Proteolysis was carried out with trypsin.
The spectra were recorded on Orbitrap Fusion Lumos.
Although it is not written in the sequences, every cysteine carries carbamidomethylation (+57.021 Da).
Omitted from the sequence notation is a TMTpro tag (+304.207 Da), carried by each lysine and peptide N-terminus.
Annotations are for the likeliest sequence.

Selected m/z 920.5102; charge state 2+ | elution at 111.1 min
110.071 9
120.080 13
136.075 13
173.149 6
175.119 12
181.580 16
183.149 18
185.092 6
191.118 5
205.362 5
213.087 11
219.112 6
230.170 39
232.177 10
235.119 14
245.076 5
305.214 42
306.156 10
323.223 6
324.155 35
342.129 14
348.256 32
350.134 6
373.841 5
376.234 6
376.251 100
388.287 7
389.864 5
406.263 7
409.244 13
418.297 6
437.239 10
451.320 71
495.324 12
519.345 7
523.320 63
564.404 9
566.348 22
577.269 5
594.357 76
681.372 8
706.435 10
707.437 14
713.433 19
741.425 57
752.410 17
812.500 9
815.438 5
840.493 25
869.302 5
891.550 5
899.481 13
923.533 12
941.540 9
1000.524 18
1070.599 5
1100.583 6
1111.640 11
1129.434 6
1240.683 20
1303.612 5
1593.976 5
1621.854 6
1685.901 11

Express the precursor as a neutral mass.
Using (m/z − 1.00728) × 2, the mass is 1839.006 Da.

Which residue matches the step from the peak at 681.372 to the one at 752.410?
Observed difference: 71.038. Matching residue: alanine (A). Residue mass: 71.037.

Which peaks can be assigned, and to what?
ion	m/z
immonium F	120.080
internal FA-CO	191.118
internal FA	219.112
tag ion	305.214
a1	348.256
b1	376.251
y1	451.320
a2	495.324
b2	523.320
y2	566.348
b3	594.357
y3	681.372
a4	713.433
b4	741.425
y4	752.410
a5	812.500
b5	840.493
y5	899.481
b6-H2O	923.533
b6	941.540
y6	1000.524
b7-H2O	1070.599

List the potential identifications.
AFAFVTFADDK, probability 0.99